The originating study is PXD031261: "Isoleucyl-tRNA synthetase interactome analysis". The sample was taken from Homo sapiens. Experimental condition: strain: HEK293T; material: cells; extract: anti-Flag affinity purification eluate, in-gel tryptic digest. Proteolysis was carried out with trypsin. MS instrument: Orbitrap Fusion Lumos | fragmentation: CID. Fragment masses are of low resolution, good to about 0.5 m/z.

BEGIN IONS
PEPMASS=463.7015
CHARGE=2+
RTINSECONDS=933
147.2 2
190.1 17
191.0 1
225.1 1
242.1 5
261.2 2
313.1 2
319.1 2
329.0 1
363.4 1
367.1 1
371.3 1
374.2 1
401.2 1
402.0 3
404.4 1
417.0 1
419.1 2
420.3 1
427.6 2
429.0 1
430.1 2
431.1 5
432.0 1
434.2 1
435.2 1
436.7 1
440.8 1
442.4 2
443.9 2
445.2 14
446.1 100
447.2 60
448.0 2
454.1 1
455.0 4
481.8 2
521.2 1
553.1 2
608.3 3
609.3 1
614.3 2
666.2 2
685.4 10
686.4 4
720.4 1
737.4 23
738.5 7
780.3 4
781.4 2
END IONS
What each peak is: 608.3 = y5, 737.4 = y6 +E, 190.1 = b1 +[Acetyl]-M[Oxidation], 319.1 = b2 +E, 666.2 = b5 +SM[Oxidation]L, 780.3 = b6 +N, 609.3 = y5 isotope, 738.5 = y6 isotope, 781.4 = b6 isotope
Peptide: [Acetyl]-M[Oxidation]ESM[Oxidation]LNK
Reliability: very strong
PTMs: acetylation on the N-terminus, oxidation on M1 and oxidation on M4; Formula: C36H63N9O15S2; Mass error: -0.1 ppm; Bonds covered: 4 of 6; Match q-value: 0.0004; Neutral mass: 925.388 Da